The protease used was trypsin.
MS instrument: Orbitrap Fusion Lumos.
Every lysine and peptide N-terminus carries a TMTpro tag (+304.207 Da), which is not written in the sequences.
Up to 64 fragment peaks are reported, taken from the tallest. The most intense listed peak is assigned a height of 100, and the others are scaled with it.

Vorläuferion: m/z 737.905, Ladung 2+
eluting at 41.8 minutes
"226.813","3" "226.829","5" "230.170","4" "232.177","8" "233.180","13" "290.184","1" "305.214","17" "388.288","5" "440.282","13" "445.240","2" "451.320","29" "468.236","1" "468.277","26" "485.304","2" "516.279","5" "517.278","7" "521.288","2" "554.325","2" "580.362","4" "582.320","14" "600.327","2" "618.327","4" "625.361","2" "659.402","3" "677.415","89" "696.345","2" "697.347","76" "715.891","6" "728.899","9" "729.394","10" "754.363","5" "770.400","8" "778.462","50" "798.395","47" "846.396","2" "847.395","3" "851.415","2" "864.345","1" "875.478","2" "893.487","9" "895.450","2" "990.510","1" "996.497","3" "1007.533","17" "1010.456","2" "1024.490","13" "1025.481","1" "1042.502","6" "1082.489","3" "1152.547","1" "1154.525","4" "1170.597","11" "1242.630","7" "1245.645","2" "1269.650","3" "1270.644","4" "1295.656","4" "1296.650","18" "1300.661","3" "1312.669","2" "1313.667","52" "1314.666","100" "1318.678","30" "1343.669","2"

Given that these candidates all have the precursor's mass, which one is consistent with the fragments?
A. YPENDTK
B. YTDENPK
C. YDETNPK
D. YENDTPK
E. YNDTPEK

Option E: YNDTPEK. Looking at matched b and y ions, we get 4 for A, 4 for B, 4 for C, 4 for D and 12 for E.

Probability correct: 0.99
Assigned peaks:
451.320	y1
580.362	y2
677.415	y3
778.462	y4
893.487	y5
1007.533	y6
468.277	b1
582.320	b2
697.347	b3
798.395	b4
895.450	b5
1024.490	b6
659.402	y3-H2O
875.478	y5-H2O
990.510	y6-NH3
440.282	a1
554.325	a2
770.400	a4
996.497	a6
728.899	prec-H2O^2
729.394	prec-NH3^2
305.214	whole tag